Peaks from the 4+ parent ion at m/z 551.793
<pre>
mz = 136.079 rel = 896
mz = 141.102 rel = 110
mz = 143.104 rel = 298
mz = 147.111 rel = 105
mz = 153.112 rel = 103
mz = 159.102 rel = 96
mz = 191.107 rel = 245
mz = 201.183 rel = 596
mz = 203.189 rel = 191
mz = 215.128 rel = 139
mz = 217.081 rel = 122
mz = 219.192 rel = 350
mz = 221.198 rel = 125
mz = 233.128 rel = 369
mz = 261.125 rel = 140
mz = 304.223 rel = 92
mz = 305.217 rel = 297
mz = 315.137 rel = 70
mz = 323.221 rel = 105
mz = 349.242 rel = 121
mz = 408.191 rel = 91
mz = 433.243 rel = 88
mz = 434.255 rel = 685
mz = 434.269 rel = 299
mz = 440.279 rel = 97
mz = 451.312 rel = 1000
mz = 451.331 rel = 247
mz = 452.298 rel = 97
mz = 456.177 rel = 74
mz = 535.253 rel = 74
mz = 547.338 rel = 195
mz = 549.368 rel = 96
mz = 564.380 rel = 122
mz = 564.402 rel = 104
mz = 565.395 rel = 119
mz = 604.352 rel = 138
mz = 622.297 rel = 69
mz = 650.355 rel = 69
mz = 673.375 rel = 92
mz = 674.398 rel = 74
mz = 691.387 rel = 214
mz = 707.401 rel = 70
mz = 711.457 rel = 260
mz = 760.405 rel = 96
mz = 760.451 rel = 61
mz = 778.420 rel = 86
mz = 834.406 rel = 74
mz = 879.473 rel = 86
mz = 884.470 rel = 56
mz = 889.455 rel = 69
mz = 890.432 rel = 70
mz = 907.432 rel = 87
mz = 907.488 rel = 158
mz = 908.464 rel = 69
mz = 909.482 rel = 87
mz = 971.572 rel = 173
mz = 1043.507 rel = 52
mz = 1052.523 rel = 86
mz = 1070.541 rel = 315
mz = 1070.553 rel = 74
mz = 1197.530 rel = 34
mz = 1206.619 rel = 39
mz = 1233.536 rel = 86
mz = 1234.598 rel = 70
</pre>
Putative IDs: {"(itraq8)-ELGSSEYYPYFIK(itraq8)": "almost certain"}
Mods: an iTRAQ 8-plex tag on the N-terminus and an iTRAQ 8-plex tag on K13
Molecular formula: C91[13C]14H154N20[15N]2O29
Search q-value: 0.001
Precursor neutral mass: 2203.143 Da
Identified fragments:
  136.079 immonium Y
  217.081 int(SE)
  408.191 int(PYF)
  434.255 b1
  451.312 y1
  547.338 b2
  564.402 y2
  604.352 b3
  673.375 b4-H2O
  691.387 b4
  711.457 y3
  760.405 b5-H2O
  778.420 b5
  889.455 b6-H2O
  971.572 y5
  1052.523 b7-H2O
  1070.541 b7

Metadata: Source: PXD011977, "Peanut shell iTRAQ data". Sample source (organism): Arachis hypogaea. The sample: run type: fraction series; material: shell; extract: high-pH reversed-phase peptide fraction; itraq channels: mixed treatment conditions. Protein digestion was performed with trypsin. Data acquired on TripleTOF 5600.